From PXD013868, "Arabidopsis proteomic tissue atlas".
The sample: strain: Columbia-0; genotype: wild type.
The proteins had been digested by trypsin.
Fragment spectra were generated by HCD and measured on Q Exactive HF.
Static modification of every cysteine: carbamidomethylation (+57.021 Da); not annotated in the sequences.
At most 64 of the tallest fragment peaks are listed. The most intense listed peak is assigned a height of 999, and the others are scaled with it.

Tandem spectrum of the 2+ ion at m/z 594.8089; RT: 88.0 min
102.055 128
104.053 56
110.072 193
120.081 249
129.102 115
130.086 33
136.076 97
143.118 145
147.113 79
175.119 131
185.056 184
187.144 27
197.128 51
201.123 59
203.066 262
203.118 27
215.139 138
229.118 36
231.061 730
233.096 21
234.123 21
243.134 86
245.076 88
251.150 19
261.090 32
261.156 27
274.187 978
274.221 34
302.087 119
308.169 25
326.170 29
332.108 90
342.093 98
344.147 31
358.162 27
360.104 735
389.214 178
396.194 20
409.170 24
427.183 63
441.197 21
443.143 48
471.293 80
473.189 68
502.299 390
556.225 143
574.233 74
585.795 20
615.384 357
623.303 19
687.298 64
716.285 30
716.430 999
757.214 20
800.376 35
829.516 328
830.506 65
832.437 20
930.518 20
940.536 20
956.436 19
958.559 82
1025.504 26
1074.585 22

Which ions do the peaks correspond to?
  102.055 imm. E
  175.119 y1
  187.144 int LT-CO
  197.128 int LT-H2O
  201.123 int LD-CO
  203.066 a2
  215.139 int LT
  229.118 int LD
  231.061 b2
  243.134 int EL
  245.076 int DE
  274.187 y2
  332.108 a3
  342.093 b3-H2O
  358.162 int DEL
  360.104 b3
  389.214 y3
  473.189 b4
  502.299 y4
  556.225 b5-H2O
  574.233 b5
  615.384 y5
  716.430 y6
  829.516 y7
  958.559 y8

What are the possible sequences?
#1 DDELTILDVR (0.99)

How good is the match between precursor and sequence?
Calculated m/z: 594.8090; error: -0.1 ppm.

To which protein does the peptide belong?
THO complex subunit 3 (THO3, Q9FKT5), residues 129 to 138; it is shared, with other genes numbering 3.